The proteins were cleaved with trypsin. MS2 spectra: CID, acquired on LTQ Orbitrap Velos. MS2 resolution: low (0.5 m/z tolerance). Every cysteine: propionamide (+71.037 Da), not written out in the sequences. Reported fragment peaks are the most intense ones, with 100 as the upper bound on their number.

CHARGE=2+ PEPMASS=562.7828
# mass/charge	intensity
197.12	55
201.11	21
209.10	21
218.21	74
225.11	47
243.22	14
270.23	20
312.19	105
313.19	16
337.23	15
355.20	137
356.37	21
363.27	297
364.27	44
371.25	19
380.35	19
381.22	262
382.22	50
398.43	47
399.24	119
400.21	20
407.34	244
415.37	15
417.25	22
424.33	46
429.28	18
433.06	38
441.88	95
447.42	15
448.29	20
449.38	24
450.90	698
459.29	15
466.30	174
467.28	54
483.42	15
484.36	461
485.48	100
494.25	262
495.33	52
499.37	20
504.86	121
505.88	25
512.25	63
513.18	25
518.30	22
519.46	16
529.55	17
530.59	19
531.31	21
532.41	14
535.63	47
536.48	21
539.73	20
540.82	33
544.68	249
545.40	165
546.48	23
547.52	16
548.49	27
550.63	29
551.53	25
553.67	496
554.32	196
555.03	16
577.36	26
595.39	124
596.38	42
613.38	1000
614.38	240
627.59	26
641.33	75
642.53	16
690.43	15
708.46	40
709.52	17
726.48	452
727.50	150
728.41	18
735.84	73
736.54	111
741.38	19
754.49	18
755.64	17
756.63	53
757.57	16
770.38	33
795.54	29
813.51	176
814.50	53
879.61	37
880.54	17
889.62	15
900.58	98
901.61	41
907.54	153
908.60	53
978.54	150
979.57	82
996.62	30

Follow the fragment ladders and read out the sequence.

The neutral mass of the precursor (m/z 562.7828, 2+) is 1123.551 Da.

Stepping through the y ions from the C-terminus, beginning from water plus a proton (19.018):
y2 218.21: +199.19 = a gap consistent with A + K/Q
y3 355.20: +136.99 = H
y4 484.36: +129.16 = E
y5 613.38: +129.02 = E
y6 726.48: +113.10 = L/I
y7 813.51: +87.03 = S
y8 900.58: +87.07 = S
Remaining mass between the last y ion and MH+: 223.98 = a gap consistent with H + S

b ions read from the N-terminal end; the starting point is a proton (1.007):
b2 225.11: +224.10 = a gap consistent with H + S
b3 312.19: +87.08 = S
b4 399.24: +87.05 = S
b6 641.33: +242.09 = a gap consistent with E + L/I, or K/Q + N
b7 770.38: +129.05 = E
b8 907.54: +137.16 = H
b9 978.54: +71.00 = A
Subtracting water and the last b ion from MH+: 128.01 = K/Q

Sequence with mass gaps: (224.10 Da)SSLEEHA(K/Q). I and L are not distinguished.

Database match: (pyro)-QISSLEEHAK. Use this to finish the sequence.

(pyro)-QI weighs 224.116, for the gap of 224.10.
Peptide mass: 1123.551 Da (calculated).

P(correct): 0.99
Fragment matches: {"a2": 197.12, "y2": 218.21, "b2": 225.11, "b3": 312.19, "y3": 355.20, "y3 M+1": 356.37, "b4-H2O": 381.22, "b4": 399.24, "b4 M+1": 400.21, "y7 2+": 407.34, "y8-H2O 2+": 441.88, "y8 2+": 450.90, "y4-H2O": 466.30, "y4": 484.36, "y4 M+1": 485.48, "b5-H2O": 494.25, "parent-H2O 2+": 553.67, "y5-H2O": 595.39, "y5": 613.38, "y5 M+1": 614.38, "b6": 641.33, "y6-H2O": 708.46, "y6": 726.48, "y6 M+1": 727.50, "b7": 770.38, "y7-H2O": 795.54, "y7": 813.51, "y7 M+1": 814.50, "y8": 900.58, "y8 M+1": 901.61, "b8": 907.54, "b8 M+1": 908.60, "b9": 978.54, "b9 M+1": 979.57, "y9-NH3": 996.62}